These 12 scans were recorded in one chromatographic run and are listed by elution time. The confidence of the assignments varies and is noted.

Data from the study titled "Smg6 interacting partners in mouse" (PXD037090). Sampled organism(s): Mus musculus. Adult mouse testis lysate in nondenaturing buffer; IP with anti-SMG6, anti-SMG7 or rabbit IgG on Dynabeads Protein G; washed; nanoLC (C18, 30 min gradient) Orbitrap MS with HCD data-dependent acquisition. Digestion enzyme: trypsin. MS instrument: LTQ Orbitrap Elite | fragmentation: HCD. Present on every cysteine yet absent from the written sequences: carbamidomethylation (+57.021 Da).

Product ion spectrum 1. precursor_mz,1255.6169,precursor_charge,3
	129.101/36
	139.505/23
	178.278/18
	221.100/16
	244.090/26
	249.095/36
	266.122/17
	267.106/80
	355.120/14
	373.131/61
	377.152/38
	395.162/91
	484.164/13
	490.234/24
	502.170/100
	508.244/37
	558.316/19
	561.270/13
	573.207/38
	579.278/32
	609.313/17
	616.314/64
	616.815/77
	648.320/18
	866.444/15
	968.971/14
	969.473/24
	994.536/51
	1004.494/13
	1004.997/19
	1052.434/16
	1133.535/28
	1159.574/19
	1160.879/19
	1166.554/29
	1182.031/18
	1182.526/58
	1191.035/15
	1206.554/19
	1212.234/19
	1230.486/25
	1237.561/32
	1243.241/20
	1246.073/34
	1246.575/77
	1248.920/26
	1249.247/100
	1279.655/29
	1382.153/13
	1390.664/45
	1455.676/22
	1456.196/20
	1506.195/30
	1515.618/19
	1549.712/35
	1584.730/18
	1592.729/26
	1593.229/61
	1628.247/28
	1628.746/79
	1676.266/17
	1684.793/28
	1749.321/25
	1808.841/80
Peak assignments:
1390.664	y27^2
267.106	b2
395.162	b3
508.244	b4
579.278	b5
1808.841	b35^2
129.101	y1-H2O
1382.153	y27-NH3^2
249.095	b2-H2O
377.152	b3-H2O
490.234	b4-H2O
561.270	b5-H2O
1248.920	parent-H2O^3
1249.247	parent-NH3^3
Likeliest peptide: EHQLASSTEPASSSRPPSQPPVPRPEHCEGAAAGLK as its M+2 isotope (toss-up)

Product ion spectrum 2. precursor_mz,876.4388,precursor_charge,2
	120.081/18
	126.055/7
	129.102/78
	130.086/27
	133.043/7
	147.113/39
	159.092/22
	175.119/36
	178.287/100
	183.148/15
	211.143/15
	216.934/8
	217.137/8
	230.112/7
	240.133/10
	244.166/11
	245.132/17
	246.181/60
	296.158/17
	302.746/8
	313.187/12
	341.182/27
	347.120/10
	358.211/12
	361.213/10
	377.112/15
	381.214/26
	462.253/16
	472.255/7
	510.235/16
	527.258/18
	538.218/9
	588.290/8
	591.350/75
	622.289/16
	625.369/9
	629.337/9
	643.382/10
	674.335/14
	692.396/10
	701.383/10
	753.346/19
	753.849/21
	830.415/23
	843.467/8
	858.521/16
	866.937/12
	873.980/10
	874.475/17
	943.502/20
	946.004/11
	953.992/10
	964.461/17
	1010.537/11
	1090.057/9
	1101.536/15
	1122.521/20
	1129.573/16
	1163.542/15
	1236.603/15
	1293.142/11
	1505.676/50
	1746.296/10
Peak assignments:
147.113	y1
246.181	y2
361.213	y3
462.253	y4
622.289	y5
588.290	b5
701.383	b6
830.415	b7
943.502	b8
472.255	b8^2
1129.573	b9
1505.676	b12
753.346	b12^2
129.102	y1-H2O
130.086	y1-NH3
866.937	parent-H2O^2
377.112	internal CTD
133.043	C(cam) immonium
159.092	W immonium
753.849	b12^2 isotope
Likeliest peptide: GMKDRLELWCTDVK as its M+1 isotope (near certain)
Elemental formula: C75H123N21O23S2 | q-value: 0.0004 | Taxon: Mus musculus

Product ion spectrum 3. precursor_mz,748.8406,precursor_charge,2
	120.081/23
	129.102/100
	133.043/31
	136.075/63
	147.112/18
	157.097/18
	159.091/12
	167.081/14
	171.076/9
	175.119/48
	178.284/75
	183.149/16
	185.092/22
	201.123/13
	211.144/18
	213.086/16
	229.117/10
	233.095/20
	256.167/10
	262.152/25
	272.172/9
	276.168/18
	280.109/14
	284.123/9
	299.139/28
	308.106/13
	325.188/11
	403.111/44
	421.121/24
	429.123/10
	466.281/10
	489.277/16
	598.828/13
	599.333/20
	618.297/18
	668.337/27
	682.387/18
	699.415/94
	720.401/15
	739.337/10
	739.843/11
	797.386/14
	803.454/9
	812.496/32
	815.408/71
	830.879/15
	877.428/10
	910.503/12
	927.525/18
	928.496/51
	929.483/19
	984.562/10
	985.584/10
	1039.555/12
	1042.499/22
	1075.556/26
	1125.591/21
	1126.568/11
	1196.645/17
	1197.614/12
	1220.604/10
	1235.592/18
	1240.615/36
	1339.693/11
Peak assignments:
147.112	y1
466.281	y3
668.337	y5
815.408	y6
928.496	y7
1075.556	y8
1235.592	y9
618.297	y9^2
421.121	b3
129.102	y1-H2O
797.386	y6-H2O
403.111	b3-H2O
233.095	a2
739.337	parent-H2O^2
120.081	F immonium
133.043	C(cam) immonium
136.075	Y immonium
739.843	parent-H2O^2 isotope
Likeliest peptide: EMCFLFSDRYK as its M+1 isotope (near certain)
Elemental formula: C67H98N16O19S2 | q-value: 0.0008 | Taxon: Mus musculus

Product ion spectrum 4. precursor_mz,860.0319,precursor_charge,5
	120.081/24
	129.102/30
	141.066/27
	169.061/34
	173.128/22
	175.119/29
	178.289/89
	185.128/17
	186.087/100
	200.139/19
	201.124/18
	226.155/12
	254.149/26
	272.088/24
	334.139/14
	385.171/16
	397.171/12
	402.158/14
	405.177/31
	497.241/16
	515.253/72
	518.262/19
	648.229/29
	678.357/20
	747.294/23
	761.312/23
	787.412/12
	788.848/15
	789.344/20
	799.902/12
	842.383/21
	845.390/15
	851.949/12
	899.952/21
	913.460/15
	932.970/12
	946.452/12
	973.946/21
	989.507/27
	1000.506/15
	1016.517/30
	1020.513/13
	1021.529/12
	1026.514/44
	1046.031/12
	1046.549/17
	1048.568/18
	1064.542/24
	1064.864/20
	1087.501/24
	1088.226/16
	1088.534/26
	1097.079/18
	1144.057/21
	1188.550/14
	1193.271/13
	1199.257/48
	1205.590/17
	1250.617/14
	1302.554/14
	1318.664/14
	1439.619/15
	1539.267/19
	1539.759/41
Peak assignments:
175.119	y1
515.253	y4
1302.554	y10
1439.619	y11
788.848	y12^2
845.390	y13^2
973.946	y15^2
1087.501	y17^2
1144.057	y18^2
1318.664	y21^2
1539.267	y25^2
1026.514	y25^3
186.087	b2
497.241	y4-H2O
169.061	b2-NH3
397.171	b4-NH3
334.139	internal GEF
405.177	internal GEFA
678.357	internal PKDTHV
120.081	F immonium
789.344	y12^2 isotope
1539.759	y25^2 isotope
Likeliest peptide: ANIDSSIGEFAIPKDTHVIINLWALHHDKNEWDQPDR as its M+1 isotope (very likely)
Elemental formula: C192H288N54O59 | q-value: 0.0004 | Taxon: Mus musculus

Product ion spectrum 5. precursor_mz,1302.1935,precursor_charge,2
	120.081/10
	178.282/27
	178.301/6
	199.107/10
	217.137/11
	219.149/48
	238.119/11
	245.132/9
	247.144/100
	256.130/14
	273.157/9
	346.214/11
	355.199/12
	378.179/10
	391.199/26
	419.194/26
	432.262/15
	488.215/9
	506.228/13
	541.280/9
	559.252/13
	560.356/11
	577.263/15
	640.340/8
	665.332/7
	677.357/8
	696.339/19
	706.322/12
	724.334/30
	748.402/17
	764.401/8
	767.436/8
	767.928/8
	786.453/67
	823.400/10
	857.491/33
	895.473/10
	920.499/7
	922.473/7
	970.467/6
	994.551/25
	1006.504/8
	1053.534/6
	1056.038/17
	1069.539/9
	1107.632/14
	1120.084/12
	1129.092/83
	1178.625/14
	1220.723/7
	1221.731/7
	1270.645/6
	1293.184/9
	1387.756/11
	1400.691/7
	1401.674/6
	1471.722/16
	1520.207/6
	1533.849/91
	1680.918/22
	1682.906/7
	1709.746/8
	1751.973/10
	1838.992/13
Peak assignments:
432.262	y3
560.356	y4
786.453	y6
857.491	y7
994.551	y8
1107.632	y9
1220.723	y10
1533.849	y13
767.436	y13^2
1680.918	y14
1838.992	y16
1129.092	y20^2
1178.625	y21^2
247.144	b2
346.214	b3
764.401	b7
922.473	b9
1069.539	b10
1120.084	y20-H2O^2
219.149	a2
1293.184	parent-NH3^2
199.107	internal PT
238.119	internal PTG-H2O
256.130	internal PTG
355.199	internal PEK
419.194	internal PTGY
506.228	internal PTGYS
541.280	internal PEKW
577.263	internal PTGYSA
120.081	F immonium
1221.731	y10 isotope
Likeliest peptide: VFVPTGYSAFPSEILHAPEKWVK as its M+1 isotope (near certain)
Elemental formula: C126H184N28O32 | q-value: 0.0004 | Taxon: Mus musculus

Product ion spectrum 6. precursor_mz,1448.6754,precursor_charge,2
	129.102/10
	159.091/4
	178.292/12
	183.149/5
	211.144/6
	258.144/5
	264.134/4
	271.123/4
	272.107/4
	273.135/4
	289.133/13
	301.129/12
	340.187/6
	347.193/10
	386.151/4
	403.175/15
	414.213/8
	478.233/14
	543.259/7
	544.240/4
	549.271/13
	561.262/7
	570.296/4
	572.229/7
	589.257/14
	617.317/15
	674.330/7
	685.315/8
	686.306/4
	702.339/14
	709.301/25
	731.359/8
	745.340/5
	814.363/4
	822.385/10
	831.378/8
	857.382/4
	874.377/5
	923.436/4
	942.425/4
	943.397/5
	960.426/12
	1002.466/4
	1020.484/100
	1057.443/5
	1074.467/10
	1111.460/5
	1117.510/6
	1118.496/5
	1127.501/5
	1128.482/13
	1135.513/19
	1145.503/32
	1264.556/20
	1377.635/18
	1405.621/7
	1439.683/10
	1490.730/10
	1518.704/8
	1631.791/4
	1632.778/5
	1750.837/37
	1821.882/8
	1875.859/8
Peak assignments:
347.193	y3
478.233	y4
549.271	y5
709.301	y6
822.385	y7
923.436	y8
1020.484	y9
1135.513	y10
1264.556	y11
1377.635	y12
1490.730	y13
1750.837	y15
1821.882	y16
289.133	b2
403.175	b3
589.257	b4
702.339	b5
831.378	b6
960.426	b7
1074.467	b8
1145.503	b9
1405.621	b11
1518.704	b12
1631.791	b13
1875.859	b15
129.102	y1-H2O
258.144	y2-H2O
1002.466	y9-H2O
1117.510	y10-H2O
1118.496	y10-NH3
271.123	b2-H2O
272.107	b2-NH3
386.151	b3-NH3
572.229	b4-NH3
685.315	b5-NH3
814.363	b6-NH3
943.397	b7-NH3
1057.443	b8-NH3
1127.501	b9-H2O
1128.482	b9-NH3
561.262	a4
273.135	internal NW-CO
301.129	internal NW
414.213	internal NWI
543.259	internal NWIE
731.359	internal PYLLED
159.091	W immonium
Likeliest peptide: CKNWIEENAPYLLEDPTLCAMAEK as its M+1 isotope (near certain)
Elemental formula: C126H195N31O41S3 | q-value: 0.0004 | Taxon: Mus musculus

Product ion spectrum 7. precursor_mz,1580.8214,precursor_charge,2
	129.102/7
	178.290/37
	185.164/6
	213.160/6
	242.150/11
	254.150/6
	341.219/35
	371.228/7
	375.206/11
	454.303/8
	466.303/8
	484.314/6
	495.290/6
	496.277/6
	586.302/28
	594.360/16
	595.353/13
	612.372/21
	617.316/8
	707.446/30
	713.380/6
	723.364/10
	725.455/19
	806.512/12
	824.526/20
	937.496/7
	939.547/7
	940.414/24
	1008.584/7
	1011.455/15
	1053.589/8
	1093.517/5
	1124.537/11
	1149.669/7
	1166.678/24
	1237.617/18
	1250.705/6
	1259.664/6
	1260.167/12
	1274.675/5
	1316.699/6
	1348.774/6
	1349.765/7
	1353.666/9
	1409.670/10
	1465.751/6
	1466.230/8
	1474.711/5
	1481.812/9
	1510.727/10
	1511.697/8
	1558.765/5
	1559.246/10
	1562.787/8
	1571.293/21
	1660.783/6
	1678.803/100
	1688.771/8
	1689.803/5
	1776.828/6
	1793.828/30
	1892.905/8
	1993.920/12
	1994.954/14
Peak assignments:
375.206	y3
586.302	y5
723.364	y6
940.414	y8
1011.455	y9
1124.537	y10
1237.617	y11
1409.670	y13
1510.727	y14
1678.803	y16
1793.828	y17
1892.905	y18
1353.666	y26^2
213.160	b2
341.219	b3
454.303	b4
612.372	b6
725.455	b7
824.526	b8
939.547	b9
1053.589	b10
1166.678	b11
1481.812	b14
129.102	y1-H2O
1660.783	y16-H2O
594.360	b6-H2O
707.446	b7-H2O
806.512	b8-H2O
1250.705	b12-NH3
1348.774	b13-H2O
1349.765	b13-NH3
185.164	a2
1571.293	parent-H2O^2
242.150	internal IQ
371.228	internal GTLV
Likeliest peptide: VIQLGTLVDNLTVDPATGDILAGCHPNPMK as its M+1 isotope (near certain)
Elemental formula: C137H227N37O44S2 | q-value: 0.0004 | Taxon: Mus musculus

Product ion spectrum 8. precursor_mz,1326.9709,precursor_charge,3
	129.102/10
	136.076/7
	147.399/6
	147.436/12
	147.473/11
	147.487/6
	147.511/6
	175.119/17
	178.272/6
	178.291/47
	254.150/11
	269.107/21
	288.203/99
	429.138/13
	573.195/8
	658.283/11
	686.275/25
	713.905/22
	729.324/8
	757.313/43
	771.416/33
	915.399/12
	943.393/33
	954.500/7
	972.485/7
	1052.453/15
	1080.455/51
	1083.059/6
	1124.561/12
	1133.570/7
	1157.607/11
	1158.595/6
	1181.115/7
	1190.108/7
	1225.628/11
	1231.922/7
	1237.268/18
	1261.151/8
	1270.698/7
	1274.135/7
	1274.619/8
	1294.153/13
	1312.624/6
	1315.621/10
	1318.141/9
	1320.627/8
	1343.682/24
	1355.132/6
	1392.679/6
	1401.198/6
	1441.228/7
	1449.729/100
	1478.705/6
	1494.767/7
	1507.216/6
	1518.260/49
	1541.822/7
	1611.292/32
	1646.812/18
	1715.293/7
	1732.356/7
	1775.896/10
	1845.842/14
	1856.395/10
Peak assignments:
175.119	y1
288.203	y2
1157.607	y9
1270.698	y10
713.905	y11^2
1541.822	y12
771.416	y12^2
972.485	y16^2
1294.153	y22^2
1343.682	y23^2
1401.198	y24^2
1449.729	y25^2
1518.260	y26^2
1611.292	y27^2
1646.812	y28^2
1237.268	y32^3
269.107	b2
429.138	b3
573.195	b5
686.275	b6
757.313	b7
943.393	b8
1080.455	b9
1845.842	b32^2
1392.679	y24-NH3^2
1441.228	y25-NH3^2
658.283	a6
915.399	a8
1052.453	a9
1320.627	parent-H2O^3
Likeliest peptide: MHCSGLAWHPDVATQMVLASEDDRLPVIQMWDLR as its M+1 isotope (near certain)
Elemental formula: C173H269N49O51S4 | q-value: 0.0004 | Taxon: Mus musculus

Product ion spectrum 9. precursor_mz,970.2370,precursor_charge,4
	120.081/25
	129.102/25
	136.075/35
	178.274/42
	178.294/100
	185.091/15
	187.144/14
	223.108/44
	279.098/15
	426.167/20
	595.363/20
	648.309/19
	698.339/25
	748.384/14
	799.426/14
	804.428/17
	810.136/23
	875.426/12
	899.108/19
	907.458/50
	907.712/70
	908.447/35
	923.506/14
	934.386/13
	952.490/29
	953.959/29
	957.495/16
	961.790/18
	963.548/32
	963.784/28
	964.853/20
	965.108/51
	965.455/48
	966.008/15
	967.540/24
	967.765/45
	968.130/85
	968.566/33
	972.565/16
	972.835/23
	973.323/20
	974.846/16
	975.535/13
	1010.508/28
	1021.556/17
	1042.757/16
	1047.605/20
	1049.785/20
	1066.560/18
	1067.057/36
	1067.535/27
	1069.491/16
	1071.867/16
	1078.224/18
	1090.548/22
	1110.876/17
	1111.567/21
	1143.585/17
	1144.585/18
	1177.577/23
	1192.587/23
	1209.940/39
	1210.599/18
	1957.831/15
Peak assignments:
799.426	y6
953.959	y16^2
1010.508	y17^2
1067.057	y18^2
907.458	y32^4
129.102	y1-H2O
223.108	a2
136.075	Y immonium
907.712	y32^4 isotope
Likeliest peptide: SYPSLTTKVEESGEHVILGTGELYLDCVMHDLRK as its M+1 isotope (toss-up)

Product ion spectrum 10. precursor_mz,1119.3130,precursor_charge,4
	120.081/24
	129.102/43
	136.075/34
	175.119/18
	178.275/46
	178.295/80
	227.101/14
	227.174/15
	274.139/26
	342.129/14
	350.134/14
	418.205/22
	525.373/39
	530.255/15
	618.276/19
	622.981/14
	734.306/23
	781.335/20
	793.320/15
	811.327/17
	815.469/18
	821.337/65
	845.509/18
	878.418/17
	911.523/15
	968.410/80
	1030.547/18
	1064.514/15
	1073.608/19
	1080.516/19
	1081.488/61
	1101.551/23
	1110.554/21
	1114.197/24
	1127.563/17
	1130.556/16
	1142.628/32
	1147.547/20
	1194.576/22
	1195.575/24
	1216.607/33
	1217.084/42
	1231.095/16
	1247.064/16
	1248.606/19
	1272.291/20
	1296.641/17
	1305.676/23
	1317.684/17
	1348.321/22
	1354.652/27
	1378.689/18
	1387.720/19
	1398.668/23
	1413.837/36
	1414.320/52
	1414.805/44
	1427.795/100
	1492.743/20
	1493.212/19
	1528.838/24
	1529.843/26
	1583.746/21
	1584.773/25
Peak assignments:
175.119	y1
418.205	y3
734.306	y6
821.337	y7
968.410	y8
1081.488	y9
1194.576	y10
1216.607	y20^2
1354.652	y22^2
1584.773	y27^2
525.373	b5
1142.628	b10
342.129	internal PED
618.276	internal PEDYL
781.335	internal PEDYLY
120.081	F immonium
136.075	Y immonium
1195.575	y10 isotope
Likeliest peptide: KLLGLPEDYLYGQSTSYLTYNDFINKELILFSNSDNER as its M+1 isotope (likely); KLLGLPEDYLYGQSTSYLTYNDFIN(+0.98)KELILFSNSDNER (long shot); KLLGLPEDYLYGQSTSYLTYN(+0.98)DFINKELILFSNSDNER (long shot)
Taxon: Mus musculus

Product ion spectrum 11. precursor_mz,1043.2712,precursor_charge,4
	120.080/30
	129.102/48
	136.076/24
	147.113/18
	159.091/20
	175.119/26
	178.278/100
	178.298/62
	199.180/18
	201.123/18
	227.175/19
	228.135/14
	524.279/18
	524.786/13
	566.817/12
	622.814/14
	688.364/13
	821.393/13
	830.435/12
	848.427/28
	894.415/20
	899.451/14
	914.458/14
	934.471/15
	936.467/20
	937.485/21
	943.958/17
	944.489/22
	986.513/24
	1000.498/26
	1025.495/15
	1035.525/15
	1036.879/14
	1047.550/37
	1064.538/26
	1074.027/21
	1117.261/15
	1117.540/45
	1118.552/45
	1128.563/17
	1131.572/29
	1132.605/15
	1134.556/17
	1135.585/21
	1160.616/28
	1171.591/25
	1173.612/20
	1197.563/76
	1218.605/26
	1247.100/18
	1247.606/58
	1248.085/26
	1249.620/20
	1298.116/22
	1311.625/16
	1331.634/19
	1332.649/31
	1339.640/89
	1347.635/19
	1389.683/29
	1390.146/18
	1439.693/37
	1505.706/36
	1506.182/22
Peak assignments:
175.119	y1
848.427	y6
1117.540	y9
894.415	y15^2
943.958	y16^2
1000.498	y17^2
1074.027	y18^2
1197.563	y20^2
1247.100	y21^2
1339.640	y23^2
1439.693	y25^2
201.123	b2
934.471	b8
1047.550	b9
524.279	b9^2
1160.616	b10
120.080	F immonium
136.076	Y immonium
1118.552	y9 isotope
1247.606	y21^2 isotope
Likeliest peptide: ISKQEAYNLLMTVGQVCSFLVRPSDNTPGDYSLYFR as its M+1 isotope (very likely)
Elemental formula: C186H286N48O57S2 | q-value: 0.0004 | Taxon: Mus musculus

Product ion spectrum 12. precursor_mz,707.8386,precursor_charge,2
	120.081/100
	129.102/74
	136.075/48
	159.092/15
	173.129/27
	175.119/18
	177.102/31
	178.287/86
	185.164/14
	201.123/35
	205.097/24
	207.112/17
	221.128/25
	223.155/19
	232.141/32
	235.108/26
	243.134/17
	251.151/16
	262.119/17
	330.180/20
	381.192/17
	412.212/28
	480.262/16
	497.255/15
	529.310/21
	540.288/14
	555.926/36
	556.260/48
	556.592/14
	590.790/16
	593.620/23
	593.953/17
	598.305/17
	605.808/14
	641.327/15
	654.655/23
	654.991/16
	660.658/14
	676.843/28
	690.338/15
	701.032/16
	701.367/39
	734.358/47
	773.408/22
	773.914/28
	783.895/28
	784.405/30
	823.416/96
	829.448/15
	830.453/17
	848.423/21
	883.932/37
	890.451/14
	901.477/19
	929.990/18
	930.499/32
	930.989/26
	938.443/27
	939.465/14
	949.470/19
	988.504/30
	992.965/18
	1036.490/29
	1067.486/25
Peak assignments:
175.119	y1
497.255	y4
598.305	y5
823.416	y7
412.212	y7^2
938.443	y8
1067.486	y9
590.790	y10^2
235.108	b2
330.180	b3-H2O
207.112	a2
120.081	F immonium
Likeliest peptide: FSLEDPQTHANR (near certain)
Elemental formula: C60H91N19O21 | Precursor mass error: -0.7 ppm | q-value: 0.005 | Taxon: Mus musculus